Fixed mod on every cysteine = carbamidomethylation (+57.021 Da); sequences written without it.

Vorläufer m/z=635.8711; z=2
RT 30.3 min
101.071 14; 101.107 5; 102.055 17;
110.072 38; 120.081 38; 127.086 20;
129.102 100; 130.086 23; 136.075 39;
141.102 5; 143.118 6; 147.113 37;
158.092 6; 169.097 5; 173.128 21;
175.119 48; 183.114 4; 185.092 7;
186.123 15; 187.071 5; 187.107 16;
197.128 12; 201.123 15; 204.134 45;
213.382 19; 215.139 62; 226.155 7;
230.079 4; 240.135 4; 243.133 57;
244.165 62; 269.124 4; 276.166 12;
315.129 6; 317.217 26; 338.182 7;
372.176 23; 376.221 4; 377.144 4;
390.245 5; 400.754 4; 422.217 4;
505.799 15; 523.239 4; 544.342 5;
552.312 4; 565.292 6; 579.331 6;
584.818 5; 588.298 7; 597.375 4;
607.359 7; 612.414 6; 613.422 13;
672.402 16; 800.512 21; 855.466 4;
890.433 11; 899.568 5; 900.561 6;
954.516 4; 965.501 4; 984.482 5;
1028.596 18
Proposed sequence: LEEVKQQVLGK (confidence 0.99)
PTMs: none
Elemental formula: C56H99N15O18
Explained intensity: 52%
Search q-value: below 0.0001
Protein match: PDZ domain-containing protein (DPMN_000732, A0A9D4MK47)
Annotated peaks: 101.071: imm. Q | 101.107: imm. K | 102.055: imm. E | 129.102: y1-H2O | 130.086: y1-NH3 | 147.113: y1 | 186.123: y2-H2O | 187.107: y2-NH3 | 204.134: y2 | 215.139: a2 | 243.133: b2 | 317.217: y3 | 372.176: b3 | 400.754: y7++ | 505.799: y9-H2O++ | 544.342: y5 | 579.331: y10++ | 672.402: y6 | 800.512: y7 | 855.466: b7 | 899.568: y8 | 954.516: b8 | 1028.596: y9

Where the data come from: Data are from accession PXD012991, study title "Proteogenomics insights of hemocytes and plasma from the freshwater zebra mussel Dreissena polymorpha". Sampled organism(s): Dreissena polymorpha. Proteins were digested with trypsin. Tandem mass spectra were obtained on Q Exactive.